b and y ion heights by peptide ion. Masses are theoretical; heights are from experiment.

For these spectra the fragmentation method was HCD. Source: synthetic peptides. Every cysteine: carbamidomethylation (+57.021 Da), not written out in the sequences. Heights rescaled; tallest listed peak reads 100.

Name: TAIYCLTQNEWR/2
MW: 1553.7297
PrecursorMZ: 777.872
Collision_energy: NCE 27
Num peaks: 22
173.0921 56 b2
175.1190 13 y1
286.1761 66 b3
361.1983 25 y2
449.2395 12 b4
490.2408 10 y3
553.7560 12 y8++
604.2838 28 y4
609.2701 9 b5
635.2877 24 y9++
691.8297 9 y10++
722.3542 7 b6
727.3483 1 y11++
732.3423 31 y5
823.4019 3 b7
833.3900 89 y6
946.4741 69 y7
951.4604 2 b8
1106.5048 100 y8
1194.5459 3 b10
1269.5681 97 y9
1382.6521 12 y10

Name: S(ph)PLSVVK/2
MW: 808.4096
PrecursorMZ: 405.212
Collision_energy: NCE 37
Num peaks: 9
147.1128 90 y1
246.1812 96 y2
265.0584 2 b2
321.7129 22 y6++
345.2496 19 y3
378.1425 2 b3
432.2816 100 y4
545.3657 45 y5
642.4185 15 y6

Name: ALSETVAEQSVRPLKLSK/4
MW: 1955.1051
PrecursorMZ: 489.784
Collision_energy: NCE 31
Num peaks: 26
147.1128 6 y1
185.1284 22 b2
234.1448 15 y2
272.1605 6 b3
347.2289 8 y3
401.2031 3 b4
421.2845 2 y7++
452.6050 2 y12+++
470.8188 3 y8++
475.3239 1 y4
485.6278 1 y13+++
502.2508 5 b5
514.3348 19 y9++
562.3246 2 y15+++
578.3641 33 y10++
601.3192 2 b6
642.8853 34 y11++
672.3563 1 b7
678.4039 100 y12++
685.4607 4 y6
727.9381 25 y13++
778.4620 50 y14++
841.5618 2 y7
842.9832 2 y15++
886.4993 2 y16++
1027.6622 3 y9

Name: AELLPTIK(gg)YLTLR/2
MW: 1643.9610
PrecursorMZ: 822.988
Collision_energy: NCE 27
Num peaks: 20
175.1190 2 y1
201.0870 13 b2
288.2030 1 y2
314.1711 56 b3
389.2507 5 y3
427.2551 13 b4
502.3347 2 y4
609.8639 77 y9++
625.3555 1 b6
665.3981 5 y5
666.4059 16 y10++
722.9479 4 y11++
738.4396 2 b7
907.5359 9 y6
980.5775 3 b8
1020.6201 3 y7
1121.6677 4 y8
1218.7205 100 y9
1331.8046 4 y10
1444.8887 1 y11

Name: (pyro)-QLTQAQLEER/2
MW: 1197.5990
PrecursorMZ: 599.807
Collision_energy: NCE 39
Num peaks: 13
175.1190 66 y1
225.1234 44 b2
304.1616 62 y2
326.1711 37 b3
433.2041 40 y3
437.2249 5 y7++
454.2296 13 b4
525.2667 14 b5
546.2882 60 y4
674.3468 59 y5
745.3839 100 y6
873.4424 17 y7
974.4902 4 y8

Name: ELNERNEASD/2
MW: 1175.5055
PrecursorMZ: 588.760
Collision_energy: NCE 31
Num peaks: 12
134.0448 27 y1
221.0768 100 y2
243.1339 17 b2
292.1139 6 y3
443.2067 8 b7++
642.3206 7 b5
691.3005 15 y6
820.3431 14 y7
885.4061 38 b7
934.3861 53 y8
956.4432 58 b8
1043.4752 9 b9